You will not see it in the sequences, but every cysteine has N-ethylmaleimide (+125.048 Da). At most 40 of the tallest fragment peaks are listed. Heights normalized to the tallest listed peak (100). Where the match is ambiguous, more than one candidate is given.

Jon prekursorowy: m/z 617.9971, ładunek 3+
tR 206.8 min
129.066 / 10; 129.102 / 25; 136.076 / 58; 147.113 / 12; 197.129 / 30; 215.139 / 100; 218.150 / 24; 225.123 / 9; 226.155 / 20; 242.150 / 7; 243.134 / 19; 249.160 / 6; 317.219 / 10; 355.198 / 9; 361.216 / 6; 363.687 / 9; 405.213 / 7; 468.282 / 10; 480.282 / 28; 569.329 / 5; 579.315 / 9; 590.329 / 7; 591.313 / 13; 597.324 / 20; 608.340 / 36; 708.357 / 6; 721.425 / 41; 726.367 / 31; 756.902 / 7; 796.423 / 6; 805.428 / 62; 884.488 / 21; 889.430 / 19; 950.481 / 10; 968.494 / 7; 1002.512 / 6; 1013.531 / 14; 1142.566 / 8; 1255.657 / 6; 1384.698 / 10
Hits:
1) EIPKELEEYLQYVAK (confidence 0.99)
Chemical formula: C86H134N18O27
Theoretical neutral mass: 1850.9666 Da
Backbone bonds with an ion: 13 of 14
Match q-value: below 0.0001
Order not shown by the fragments: E1-I2
Matched peaks: a2 = 215.139, y13²⁺ = 805.428, immonium Y = 136.076, y6 = 721.425, y5 = 608.340, internal PKELEE = 726.367, y4 = 480.282, y1-H2O = 129.102, y2 = 218.150, y7 = 884.488, b5 = 597.324, internal PK = 226.155, b2 = 243.134, y8 = 1013.531, y5-NH3 = 591.313, y1 = 147.113, b8-H2O = 950.481, y11 = 1384.698, y3 = 317.219, b4 = 468.282, internal PKE = 355.198, b2-H2O = 225.123, b5-H2O = 579.315, y9 = 1142.566, internal YLQ = 405.213, b8 = 968.494, internal LQ = 242.150, y12²⁺ = 756.902, y6²⁺ = 361.216, y13-H2O²⁺ = 796.423, y10 = 1255.657, a5 = 569.329

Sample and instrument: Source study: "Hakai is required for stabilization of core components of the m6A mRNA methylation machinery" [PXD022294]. The material is from Drosophila melanogaster. Conditions of this sample: strain: S2R+; material: cells; genotype: control knockdown (lacZ dsRNA). Digestion of the proteins employed trypsin. Recorded with HCD fragmentation (instrument: Q Exactive Plus).